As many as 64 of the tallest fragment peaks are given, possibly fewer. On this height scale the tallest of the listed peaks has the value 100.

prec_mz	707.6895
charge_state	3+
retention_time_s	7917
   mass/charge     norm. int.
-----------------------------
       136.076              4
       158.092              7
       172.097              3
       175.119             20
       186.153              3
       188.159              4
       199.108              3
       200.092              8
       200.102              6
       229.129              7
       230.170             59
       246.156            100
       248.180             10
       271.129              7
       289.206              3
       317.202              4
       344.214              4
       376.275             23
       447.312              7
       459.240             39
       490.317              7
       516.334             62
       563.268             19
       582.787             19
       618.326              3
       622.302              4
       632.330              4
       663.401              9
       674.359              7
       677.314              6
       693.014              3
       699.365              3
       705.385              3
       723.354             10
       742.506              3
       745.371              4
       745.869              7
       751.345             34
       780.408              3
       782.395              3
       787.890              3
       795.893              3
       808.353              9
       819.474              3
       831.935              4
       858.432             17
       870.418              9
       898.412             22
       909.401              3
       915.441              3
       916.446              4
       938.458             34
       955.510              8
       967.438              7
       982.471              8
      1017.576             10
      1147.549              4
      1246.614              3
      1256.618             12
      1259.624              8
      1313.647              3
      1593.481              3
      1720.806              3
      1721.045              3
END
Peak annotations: y1-NH3 = 158.092, y1 = 175.119, y2-NH3 = 229.129, cleaved tag = 230.170, y2 = 246.156, a1 = 289.206, b1 = 317.202, b3 = 563.268, b8++ = 582.787, y6 = 632.330, b4 = 677.314, b11++ = 745.371, b11++ isotope = 745.869, b12++ = 795.893, b5 = 808.353, y8 = 858.432, b6 = 909.401, b15++ = 938.458, b8-NH3 = 1147.549, b9-NH3 = 1246.614
Leading candidate: (tmt)-SMDNMTVRVPETVADAR (confidence 99%)
Elemental formula: C84[13C]4H150N25[15N]O30S2 | Error: -4.3 ppm | Explained intensity: 46% | Bond coverage: 11 of 16 | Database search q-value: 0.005 | Source protein: Adrenodoxin, mitochondrial (FDX1, P10109) | Location: 159-175 | Taxon: Homo sapiens | Observed mass: 2120.047 Da | Residues the ladder does not order: M2-D3, V7-R8, P10-E11, V13-D15

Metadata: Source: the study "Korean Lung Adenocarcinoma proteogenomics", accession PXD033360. The sample comes from Homo sapiens. The sample: material: lung tissue; clinical group: never-smoker lung adenocarcinoma without EGFR or ALK alteration; extract: tryptic peptides, high-pH reversed-phase fraction, global proteome; fraction: 9. Peptides were produced with trypsin as the protease. Instrument: Q Exactive (fragmentation by HCD).